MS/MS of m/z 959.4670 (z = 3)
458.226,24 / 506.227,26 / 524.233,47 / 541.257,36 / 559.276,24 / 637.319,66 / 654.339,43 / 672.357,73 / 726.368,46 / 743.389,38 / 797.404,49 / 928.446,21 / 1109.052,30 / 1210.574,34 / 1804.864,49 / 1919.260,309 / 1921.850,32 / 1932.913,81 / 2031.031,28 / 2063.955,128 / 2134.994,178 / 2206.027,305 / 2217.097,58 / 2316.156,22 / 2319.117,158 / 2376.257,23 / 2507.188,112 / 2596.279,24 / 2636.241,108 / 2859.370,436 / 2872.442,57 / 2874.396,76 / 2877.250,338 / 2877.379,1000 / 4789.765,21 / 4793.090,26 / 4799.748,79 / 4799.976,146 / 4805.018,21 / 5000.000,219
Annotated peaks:
- 1804.864: y16
- 1932.913: y17 +Q
- 2063.955: y18 +M
- 2134.994: y19 +A
- 2206.027: y20 +A
- 458.226: b4
Likeliest peptide: QLESNVAAMQADLDEAVSELKNSEER
Estimated probability: 60%
Neutral mass: 2875.379 Da

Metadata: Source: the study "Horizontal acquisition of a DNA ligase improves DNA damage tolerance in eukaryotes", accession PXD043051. Source species: Adineta vaga. Sample details: material: whole animal soluble protein extract. Digestion of the proteins employed trypsin. Spectrometer: timsTOF Pro.